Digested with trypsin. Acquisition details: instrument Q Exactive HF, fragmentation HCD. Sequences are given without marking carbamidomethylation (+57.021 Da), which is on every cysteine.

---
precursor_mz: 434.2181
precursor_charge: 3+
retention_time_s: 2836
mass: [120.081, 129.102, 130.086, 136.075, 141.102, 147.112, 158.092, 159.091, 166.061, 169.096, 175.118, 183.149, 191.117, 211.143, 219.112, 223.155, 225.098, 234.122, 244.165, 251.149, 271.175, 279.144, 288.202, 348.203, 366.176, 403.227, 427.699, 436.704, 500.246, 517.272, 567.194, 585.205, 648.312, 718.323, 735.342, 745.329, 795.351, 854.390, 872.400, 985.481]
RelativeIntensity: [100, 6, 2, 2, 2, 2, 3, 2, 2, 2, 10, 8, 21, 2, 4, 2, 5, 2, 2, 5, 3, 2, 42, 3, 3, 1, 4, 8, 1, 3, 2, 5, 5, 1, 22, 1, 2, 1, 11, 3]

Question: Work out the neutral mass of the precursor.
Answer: M = (m/z − 1.00728) × 3 = 1299.632 Da.

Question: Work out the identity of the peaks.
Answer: 175.12 = y1 +R; 288.20 = y2 +L; 403.23 = y3 +D; 517.27 = y4 +N; 648.31 = y5 +M; 735.34 = y6 +S; 872.40 = y7 +H; 436.70 = y7^2; 985.48 = y8 +L; 219.11 = b2 +FA; 158.09 = y1-17; 271.18 = y2-17; 500.25 = y4-17; 718.32 = y6-17; 854.39 = y7-18; 427.70 = y7-18^2; 191.12 = a2; 141.10 = internal AP-28; 169.10 = internal AP; 183.15 = internal PL-28; 211.14 = internal PL; 223.16 = internal LH-28; 225.10 = internal HS; 251.15 = internal LH; 348.20 = internal PLH; 120.08 = F immonium

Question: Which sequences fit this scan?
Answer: FAPLHSMNDLR 99%

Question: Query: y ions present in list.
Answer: y1, y2, y3, y4, y5, y6, y7 and y8.

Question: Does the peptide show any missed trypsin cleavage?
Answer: Missed cleavages: none.

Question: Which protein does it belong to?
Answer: Ubiquinone biosynthesis O-methyltransferase, mitochondrial (Coq3, Q8BMS4), residues 115 to 125.

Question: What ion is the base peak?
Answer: m/z 120.081 = F immonium; the immonium ion of phenylalanine.